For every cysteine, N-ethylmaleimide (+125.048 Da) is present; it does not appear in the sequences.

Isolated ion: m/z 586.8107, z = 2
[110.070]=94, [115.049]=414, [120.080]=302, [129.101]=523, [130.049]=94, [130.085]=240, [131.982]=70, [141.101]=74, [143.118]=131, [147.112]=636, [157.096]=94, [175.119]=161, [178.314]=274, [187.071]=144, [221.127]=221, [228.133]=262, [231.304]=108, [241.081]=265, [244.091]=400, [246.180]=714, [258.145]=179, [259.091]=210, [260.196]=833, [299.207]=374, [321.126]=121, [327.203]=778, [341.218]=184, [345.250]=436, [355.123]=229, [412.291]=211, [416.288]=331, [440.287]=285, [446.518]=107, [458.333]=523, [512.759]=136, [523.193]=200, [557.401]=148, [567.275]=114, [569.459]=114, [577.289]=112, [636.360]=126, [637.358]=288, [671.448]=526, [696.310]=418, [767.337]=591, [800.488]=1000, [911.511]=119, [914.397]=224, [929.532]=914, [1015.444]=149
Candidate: GGEEENVLVVK
Assignment confidence: confident, 99%
Modifications: none | Formula: C50H85N13O19 | Calculated mass: 1171.6085 Da | Explained intensity: 54% | Measured neutral mass: 1171.607 Da | Residues the ladder does not order: none
Fragment matches: 147.11 (y1) | 246.18 (y2) | 345.25 (y3) | 458.33 (y4) | 557.40 (y5) | 671.45 (y6) | 800.49 (y7) | 929.53 (y8) | 115.05 (b2) | 244.09 (b3) | 129.10 (y1-H2O) | 130.09 (y1-NH3) | 911.51 (y8-H2O) | 355.12 (b4-H2O) | 187.07 (GE internal) | 241.08 (EE-H2O internal) | 259.09 (EE internal) | 327.20 (NVL internal)
Likely co-fragmented peptide: GVTFASEMSSR (2+, m/z 586.27): 157.10 (b2) | 175.12 (y1) | 258.15 (b3) | 767.34 (y7) | 914.40 (y8) | 1015.44 (y9)

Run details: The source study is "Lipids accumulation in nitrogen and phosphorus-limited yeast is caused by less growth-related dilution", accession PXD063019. Species in the dataset: Yarrowia lipolytica and Rhodotorula toruloides. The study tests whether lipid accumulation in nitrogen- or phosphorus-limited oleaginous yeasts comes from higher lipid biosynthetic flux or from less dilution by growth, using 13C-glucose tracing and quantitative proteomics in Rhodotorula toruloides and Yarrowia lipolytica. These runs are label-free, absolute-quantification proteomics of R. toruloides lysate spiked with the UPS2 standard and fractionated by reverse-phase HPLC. Proteins were proteolysed with trypsin. Spectra were acquired by HCD fragmentation.